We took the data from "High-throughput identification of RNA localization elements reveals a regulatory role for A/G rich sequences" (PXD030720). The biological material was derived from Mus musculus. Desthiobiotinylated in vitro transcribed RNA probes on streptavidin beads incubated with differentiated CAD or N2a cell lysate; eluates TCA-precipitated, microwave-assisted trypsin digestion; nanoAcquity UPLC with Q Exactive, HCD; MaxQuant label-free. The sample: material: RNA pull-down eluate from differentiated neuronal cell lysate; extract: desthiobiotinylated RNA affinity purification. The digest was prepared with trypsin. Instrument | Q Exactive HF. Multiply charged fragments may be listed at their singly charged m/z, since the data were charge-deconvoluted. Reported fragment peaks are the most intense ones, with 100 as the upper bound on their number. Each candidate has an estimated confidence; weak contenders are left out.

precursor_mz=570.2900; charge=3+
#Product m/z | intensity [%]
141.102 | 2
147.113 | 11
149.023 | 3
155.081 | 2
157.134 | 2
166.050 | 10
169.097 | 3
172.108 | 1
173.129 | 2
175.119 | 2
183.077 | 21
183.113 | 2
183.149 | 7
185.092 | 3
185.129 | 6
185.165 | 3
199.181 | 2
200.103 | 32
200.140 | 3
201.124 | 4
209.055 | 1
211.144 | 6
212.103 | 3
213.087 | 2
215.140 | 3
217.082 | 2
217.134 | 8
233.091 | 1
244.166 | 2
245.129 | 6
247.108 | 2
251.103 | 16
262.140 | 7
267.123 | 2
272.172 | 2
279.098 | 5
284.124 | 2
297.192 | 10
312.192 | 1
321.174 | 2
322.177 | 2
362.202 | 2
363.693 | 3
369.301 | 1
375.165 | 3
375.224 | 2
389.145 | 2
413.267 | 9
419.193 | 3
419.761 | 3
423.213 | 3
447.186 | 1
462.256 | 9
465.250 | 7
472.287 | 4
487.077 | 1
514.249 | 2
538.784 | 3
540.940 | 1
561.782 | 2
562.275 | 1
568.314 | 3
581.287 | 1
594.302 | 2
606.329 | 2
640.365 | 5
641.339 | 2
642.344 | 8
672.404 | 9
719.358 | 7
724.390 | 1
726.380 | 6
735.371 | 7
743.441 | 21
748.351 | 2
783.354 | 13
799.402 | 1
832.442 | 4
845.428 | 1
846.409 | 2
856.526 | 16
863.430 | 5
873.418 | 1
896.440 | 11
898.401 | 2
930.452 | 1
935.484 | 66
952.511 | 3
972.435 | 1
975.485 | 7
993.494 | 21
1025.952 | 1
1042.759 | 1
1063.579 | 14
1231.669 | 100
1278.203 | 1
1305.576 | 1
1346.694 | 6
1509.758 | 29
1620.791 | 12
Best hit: AQYDPAKPNYVSLDK
Posterior probability: 99%
Mods: none; Formula: C77H117N19O25; Monoisotopic mass: 1707.8468 Da; Precursor mass error: +0.8 ppm; Share of listed intensity explained: 56%; Backbone bonds with an ion: 10 of 14; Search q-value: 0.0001; Protein match: Transcription termination factor 3, mitochondrial (Mterf3, Q8R3J4); Location: 370-384; Precursor neutral mass: 1707.848 Da; Order taken from the database: A1-Q2, P5-A6, P8-N9, Y10-V11
Fragment assignments: 147.113 -> y1; 262.140 -> y2; 375.224 -> y3; 462.256 -> y4; 724.390 -> y6; 935.484 -> y8; 1063.579 -> y9; 1231.669 -> y11; 1346.694 -> y12; 1509.758 -> y13; 200.103 -> b2; 1620.791 -> y14-NH3; 183.077 -> b2-NH3; 172.108 -> a2; 141.102 -> internal PA-CO; 169.097 -> internal PA; 173.129 -> internal SL-CO; 183.113 -> internal SL-H2O; 185.092 -> internal DP-CO; 200.140 -> internal AK; 201.124 -> internal SL; 212.103 -> internal PN; 213.087 -> internal DP; 251.103 -> internal YD-CO; 279.098 -> internal YD; 284.124 -> internal DPA; 297.192 -> internal PAK; 375.165 -> internal PNY; 447.186 -> internal YDPA